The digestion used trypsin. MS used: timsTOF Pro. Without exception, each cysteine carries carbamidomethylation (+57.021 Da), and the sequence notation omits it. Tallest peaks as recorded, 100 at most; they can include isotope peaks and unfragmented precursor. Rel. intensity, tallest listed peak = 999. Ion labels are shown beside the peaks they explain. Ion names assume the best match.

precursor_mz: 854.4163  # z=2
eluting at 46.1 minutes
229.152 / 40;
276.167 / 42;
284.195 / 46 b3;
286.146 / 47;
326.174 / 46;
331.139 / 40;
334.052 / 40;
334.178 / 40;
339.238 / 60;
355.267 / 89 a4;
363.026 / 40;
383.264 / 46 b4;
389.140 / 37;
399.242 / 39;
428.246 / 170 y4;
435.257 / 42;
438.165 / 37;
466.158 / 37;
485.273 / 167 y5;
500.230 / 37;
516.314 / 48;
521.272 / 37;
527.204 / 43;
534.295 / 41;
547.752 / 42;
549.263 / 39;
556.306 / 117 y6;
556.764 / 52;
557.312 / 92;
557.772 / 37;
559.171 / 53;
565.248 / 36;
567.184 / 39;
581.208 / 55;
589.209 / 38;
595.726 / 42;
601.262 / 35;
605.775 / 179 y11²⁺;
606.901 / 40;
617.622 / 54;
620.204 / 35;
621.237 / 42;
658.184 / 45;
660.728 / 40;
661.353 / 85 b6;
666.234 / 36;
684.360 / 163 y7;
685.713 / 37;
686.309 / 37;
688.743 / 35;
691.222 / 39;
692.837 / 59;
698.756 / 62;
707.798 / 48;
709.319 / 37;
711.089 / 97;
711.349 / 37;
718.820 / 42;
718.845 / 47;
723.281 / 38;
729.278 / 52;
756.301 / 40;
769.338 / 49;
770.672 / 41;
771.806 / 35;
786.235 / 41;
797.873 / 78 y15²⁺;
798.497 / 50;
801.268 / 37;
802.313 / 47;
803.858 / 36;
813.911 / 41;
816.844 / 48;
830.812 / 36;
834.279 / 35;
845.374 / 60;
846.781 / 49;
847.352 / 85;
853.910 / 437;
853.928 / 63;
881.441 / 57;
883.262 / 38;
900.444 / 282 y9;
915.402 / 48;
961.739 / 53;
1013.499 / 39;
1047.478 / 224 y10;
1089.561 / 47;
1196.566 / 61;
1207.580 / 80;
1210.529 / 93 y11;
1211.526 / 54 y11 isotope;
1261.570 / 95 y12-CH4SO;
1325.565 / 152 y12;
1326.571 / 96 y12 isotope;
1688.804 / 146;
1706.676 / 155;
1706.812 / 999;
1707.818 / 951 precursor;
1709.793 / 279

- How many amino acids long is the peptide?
  It has 16 residues.

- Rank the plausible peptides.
  IGIVDYM[Oxidation]SEQAGPPSK
Confidence: almost certain

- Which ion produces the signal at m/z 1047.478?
  The ion y10 accounts for m/z 1047.478: the last 10 residues (MSEQAGPPSK), charge 1+.